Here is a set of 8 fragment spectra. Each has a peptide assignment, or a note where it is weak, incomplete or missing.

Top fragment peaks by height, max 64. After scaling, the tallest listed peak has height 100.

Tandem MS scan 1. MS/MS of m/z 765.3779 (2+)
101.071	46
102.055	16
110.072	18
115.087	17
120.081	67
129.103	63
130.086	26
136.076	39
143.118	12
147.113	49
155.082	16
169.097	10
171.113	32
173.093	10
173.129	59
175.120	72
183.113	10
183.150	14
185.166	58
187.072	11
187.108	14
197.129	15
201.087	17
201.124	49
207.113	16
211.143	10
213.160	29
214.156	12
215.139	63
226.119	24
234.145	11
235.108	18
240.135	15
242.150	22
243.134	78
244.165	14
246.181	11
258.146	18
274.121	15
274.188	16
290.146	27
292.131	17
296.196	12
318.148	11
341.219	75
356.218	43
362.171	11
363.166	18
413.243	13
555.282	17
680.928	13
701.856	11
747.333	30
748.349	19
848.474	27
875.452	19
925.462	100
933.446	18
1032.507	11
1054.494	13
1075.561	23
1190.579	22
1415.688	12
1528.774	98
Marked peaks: 147.113: y(1) | 234.145: y(2) | 555.282: y(5) | 925.462: y(9) | 1054.494: y(10) | 171.113: b(2) | 258.146: b(3) | 129.103: y(1)-H2O | 130.086: y(1)-NH3 | 240.135: b(3)-H2O | 143.118: a(2) | 274.121: GSF-H2O internal | 292.131: GSF internal | 363.166: GSFA internal | 102.055: imm E | 120.081: imm F
ID: IGSFAEPSSVSFSSK 99%
PTMs: none; Bond coverage: 7 of 14; Precursor neutral mass: 1528.741 Da

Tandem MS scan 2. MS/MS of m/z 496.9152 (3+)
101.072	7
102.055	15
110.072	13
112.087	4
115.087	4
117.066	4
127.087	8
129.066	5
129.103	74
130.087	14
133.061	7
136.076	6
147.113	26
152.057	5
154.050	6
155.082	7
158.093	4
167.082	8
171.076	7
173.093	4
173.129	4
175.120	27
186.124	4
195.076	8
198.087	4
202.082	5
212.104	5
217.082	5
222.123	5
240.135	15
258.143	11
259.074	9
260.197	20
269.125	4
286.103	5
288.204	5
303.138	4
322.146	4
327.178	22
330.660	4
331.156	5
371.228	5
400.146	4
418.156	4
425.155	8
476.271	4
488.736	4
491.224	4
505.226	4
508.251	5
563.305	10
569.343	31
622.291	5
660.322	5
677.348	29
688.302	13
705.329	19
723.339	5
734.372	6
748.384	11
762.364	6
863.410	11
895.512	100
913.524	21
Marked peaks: 147.113: y(1) | 260.197: y(2) | 476.271: y(4) | 563.305: y(5) | 677.348: y(6) | 748.384: y(7) | 258.143: b(2) | 129.103: y(1)-H2O | 130.087: y(1)-NH3 | 371.228: y(3)-H2O | 660.322: y(6)-NH3 | 330.660: y(6)-NH3^2+ | 240.135: b(2)-H2O | 508.251: b(5)-H2O | 622.291: b(6)-H2O | 723.339: b(7)-H2O | 102.055: a(1) | 269.125: GPN internal | 418.156: NSSE internal
ID: EKGPNNTANSSEIK 99%
PTMs: none; Bond coverage: 7 of 13; Precursor neutral mass: 1487.724 Da

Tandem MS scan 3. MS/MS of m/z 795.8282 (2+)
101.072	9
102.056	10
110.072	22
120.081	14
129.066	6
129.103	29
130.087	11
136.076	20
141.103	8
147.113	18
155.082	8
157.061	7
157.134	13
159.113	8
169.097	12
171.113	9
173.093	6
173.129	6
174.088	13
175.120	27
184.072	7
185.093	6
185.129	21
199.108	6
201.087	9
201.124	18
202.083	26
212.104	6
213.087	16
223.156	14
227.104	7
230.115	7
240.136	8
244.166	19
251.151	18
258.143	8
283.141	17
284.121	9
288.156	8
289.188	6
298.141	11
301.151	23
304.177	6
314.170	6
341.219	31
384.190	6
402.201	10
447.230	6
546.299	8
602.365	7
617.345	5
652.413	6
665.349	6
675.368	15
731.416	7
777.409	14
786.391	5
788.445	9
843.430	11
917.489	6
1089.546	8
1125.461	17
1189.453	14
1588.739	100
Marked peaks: 147.113: y(1) | 1189.453: y(9) | 202.083: b(2) | 301.151: b(3) | 402.201: b(4) | 129.103: y(1)-H2O | 130.087: y(1)-NH3 | 1125.461: y(9)-CH4SO | 184.072: b(2)-H2O | 283.141: b(3)-H2O | 284.121: b(3)-NH3 | 384.190: b(4)-H2O | 174.088: a(2) | 288.156: SVT internal | 102.056: imm E | 136.076: imm Y
ID: NSVTPDMM[Oxidation]EEMYK 35%; NSVTPDM[Oxidation]MEEMYK 30%; NSVTPDMMEEM[Oxidation]YK 20%
The site of the modification is ambiguous.
Precursor neutral mass: 1589.642 Da

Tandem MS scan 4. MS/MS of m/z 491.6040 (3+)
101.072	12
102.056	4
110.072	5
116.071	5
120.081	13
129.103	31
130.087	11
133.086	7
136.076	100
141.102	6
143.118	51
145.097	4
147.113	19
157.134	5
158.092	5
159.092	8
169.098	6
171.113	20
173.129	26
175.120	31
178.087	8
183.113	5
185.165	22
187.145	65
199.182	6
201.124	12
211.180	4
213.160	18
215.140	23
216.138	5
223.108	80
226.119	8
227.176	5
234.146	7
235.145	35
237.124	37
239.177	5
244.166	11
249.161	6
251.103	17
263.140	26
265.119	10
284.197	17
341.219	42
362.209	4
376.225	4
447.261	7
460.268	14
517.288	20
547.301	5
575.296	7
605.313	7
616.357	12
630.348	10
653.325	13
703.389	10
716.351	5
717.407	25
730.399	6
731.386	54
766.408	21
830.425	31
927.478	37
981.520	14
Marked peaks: 175.120: y(1) | 226.119: y(3)^2+ | 171.113: b(2) | 284.197: b(3) | 341.219: b(4) | 249.161: b(5)^2+ | 158.092: y(1)-NH3 | 143.118: a(2) | 102.056: imm E | 120.081: imm F | 159.092: imm W
ID: AVLGRWPLEEFR 50%; anything else 50%
Precursor neutral mass: 1471.790 Da

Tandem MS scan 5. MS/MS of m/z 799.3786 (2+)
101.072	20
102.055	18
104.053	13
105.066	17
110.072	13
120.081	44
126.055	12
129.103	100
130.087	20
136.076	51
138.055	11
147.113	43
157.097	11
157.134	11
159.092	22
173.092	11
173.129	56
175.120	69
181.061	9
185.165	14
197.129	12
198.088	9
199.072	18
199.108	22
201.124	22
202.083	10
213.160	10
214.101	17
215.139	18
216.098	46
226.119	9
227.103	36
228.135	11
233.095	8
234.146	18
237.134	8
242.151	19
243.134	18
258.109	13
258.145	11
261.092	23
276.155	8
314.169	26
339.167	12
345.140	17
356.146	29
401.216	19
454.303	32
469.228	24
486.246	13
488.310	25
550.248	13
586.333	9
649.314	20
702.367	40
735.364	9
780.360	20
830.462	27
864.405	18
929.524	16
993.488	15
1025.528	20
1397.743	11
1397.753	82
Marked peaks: 147.113: y(1) | 234.146: y(2) | 649.314: y(6) | 780.360: y(7) | 216.098: b(2) | 345.140: b(3) | 129.103: y(1)-H2O | 130.087: y(1)-NH3 | 198.088: b(2)-H2O | 199.072: b(2)-NH3 | 101.072: imm Q | 102.055: imm E | 104.053: imm M | 120.081: imm F
ID: SQELNFVMDVNSSK 90%
PTMs: none; Bond coverage: 6 of 13; Precursor neutral mass: 1596.743 Da

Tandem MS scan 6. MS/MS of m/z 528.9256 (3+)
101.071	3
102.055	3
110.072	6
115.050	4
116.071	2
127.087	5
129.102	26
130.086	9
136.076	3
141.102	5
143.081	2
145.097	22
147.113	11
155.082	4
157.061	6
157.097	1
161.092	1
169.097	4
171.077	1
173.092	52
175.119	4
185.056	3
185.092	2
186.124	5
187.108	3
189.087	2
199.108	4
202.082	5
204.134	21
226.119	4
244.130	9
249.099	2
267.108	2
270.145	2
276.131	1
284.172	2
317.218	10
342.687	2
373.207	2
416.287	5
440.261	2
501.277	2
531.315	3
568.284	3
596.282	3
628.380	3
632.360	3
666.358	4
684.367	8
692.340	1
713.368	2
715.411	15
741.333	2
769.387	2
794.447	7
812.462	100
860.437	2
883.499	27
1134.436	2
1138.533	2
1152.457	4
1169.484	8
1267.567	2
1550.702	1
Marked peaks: 147.113: y(1) | 204.134: y(2) | 317.218: y(3) | 416.287: y(4) | 531.315: y(5) | 632.360: y(6) | 692.340: y(12)^2+ | 202.082: b(2) | 596.282: b(5) | 1169.484: b(10) | 129.102: y(1)-H2O | 130.086: y(1)-NH3 | 186.124: y(2)-H2O | 187.108: y(2)-NH3 | 185.056: b(2)-NH3 | 1152.457: b(10)-NH3 | 568.284: a(5) | 102.055: imm E | 110.072: imm H
ID: SNKEHENNTDVLGK 99%
PTMs: none; Bond coverage: 8 of 13; Precursor neutral mass: 1583.755 Da

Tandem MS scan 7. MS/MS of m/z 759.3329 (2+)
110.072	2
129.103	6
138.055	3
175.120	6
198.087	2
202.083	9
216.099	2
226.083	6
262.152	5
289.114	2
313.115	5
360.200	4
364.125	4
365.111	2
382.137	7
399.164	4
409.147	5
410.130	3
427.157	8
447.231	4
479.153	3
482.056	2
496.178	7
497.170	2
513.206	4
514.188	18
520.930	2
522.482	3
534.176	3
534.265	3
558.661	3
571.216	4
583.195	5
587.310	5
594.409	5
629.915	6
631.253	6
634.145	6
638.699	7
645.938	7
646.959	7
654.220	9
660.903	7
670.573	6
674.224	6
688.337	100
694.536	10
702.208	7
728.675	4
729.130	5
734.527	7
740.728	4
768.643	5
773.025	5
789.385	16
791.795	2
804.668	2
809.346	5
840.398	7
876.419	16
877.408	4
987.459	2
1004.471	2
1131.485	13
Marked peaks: 175.120: y(1) | 360.200: y(3) | 447.231: y(4) | 534.265: y(5) | 688.337: y(7) | 789.385: y(8) | 876.419: y(9) | 1004.471: y(10) | 226.083: b(2) | 313.115: b(3) | 427.157: b(4) | 514.188: b(5) | 987.459: y(10)-NH3 | 409.147: b(4)-H2O | 410.130: b(4)-NH3 | 496.178: b(5)-H2O | 497.170: b(5)-NH3 | 198.087: a(2) | 399.164: a(4) | 202.083: NS internal | 216.099: SQ internal | 289.114: SNS internal
ID: [Gln->pyro-Glu]-QNSNSQSTPGSSGQR 99%
PTMs: cyclisation to pyroglutamate on the N-terminus; Bond coverage: 11 of 14; Precursor neutral mass: 1516.651 Da

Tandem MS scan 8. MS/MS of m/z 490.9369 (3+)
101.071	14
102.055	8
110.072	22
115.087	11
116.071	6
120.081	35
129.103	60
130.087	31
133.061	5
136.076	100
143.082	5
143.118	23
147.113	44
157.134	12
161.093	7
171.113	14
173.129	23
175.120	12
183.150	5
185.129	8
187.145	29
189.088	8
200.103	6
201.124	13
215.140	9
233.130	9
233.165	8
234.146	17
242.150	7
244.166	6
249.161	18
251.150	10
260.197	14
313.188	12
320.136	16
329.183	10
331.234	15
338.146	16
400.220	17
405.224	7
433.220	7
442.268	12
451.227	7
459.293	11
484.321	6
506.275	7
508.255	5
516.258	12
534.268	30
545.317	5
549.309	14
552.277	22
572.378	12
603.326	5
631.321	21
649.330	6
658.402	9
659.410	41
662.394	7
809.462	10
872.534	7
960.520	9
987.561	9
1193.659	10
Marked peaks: 147.113: y(1) | 260.197: y(2) | 331.234: y(3) | 459.293: y(4) | 572.378: y(5) | 659.410: y(6) | 338.146: b(3) | 451.227: b(4) | 552.277: b(5) | 649.330: b(6) | 129.103: y(1)-H2O | 130.087: y(1)-NH3 | 442.268: y(4)-NH3 | 320.136: b(3)-H2O | 433.220: b(4)-H2O | 534.268: b(5)-H2O | 631.321: b(6)-H2O | 102.055: a(1) | 157.134: AI-CO internal | 173.129: SL-CO internal | 185.129: AI internal | 187.145: LT-CO internal | 200.103: QA internal | 201.124: SL internal | 215.140: LT internal | 242.150: LQ internal | 251.150: HL internal | 313.188: LQA internal | 329.183: SLQ internal | 400.220: SLQA internal | 101.071: imm Q | 110.072: imm H | 136.076: imm Y
ID: EAHLTPYSLQAIK 99%
PTMs: none; Bond coverage: 10 of 12; Precursor neutral mass: 1469.789 Da

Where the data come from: Species sampled: Homo sapiens. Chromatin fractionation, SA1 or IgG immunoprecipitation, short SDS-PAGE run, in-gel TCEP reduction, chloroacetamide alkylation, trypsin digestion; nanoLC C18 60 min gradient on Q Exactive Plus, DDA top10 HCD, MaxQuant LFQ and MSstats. Digestion protease: trypsin. Fragment peaks have been charge-reduced to 1+ wherever their charge could be determined.